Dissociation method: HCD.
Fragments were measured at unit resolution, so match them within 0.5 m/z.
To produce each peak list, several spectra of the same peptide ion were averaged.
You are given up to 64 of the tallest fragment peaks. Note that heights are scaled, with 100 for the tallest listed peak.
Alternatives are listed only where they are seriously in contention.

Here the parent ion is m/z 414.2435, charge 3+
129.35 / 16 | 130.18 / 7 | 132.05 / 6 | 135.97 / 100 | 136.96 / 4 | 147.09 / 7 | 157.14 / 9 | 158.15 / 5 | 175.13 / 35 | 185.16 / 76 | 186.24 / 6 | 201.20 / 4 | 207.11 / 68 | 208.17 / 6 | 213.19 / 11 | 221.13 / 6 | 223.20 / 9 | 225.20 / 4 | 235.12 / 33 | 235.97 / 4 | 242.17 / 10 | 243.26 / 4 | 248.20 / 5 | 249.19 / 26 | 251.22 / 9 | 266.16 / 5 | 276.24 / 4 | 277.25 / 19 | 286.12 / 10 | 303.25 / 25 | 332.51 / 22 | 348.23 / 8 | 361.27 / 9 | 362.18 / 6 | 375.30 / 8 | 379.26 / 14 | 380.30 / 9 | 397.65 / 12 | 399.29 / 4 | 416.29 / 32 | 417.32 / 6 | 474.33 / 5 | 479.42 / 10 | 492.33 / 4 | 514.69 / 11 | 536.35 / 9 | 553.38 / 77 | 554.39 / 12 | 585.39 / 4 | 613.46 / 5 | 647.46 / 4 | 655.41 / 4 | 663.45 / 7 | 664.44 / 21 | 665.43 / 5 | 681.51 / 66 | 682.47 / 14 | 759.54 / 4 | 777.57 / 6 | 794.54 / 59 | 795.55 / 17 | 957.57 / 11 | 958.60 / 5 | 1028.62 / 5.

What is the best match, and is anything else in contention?
VIAYLQHIQR
Estimated confidence: high
Not ruled out: none found

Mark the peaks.
175.13 y1+
303.25 y2+
416.29 y3+
553.38 y4+
277.25 y4++
681.51 y5+
794.54 y6+
397.65 y6++
957.57 y7+
479.42 y7++
1028.62 y8+
514.69 y8++
213.19 b2+
157.14 y1-H2O+
286.12 y2-NH3+
399.29 y3-NH3+
536.35 y4-NH3+
664.44 y5-NH3+
185.16 a2+
135.97 Y immonium
417.32 y3+ isotope
554.39 y4+ isotope
665.43 y5-NH3+ isotope
682.47 y5+ isotope
795.55 y6+ isotope
958.60 y7+ isotope

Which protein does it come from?
Phytochrome A (PHYA1, P19862), residues 68 to 77.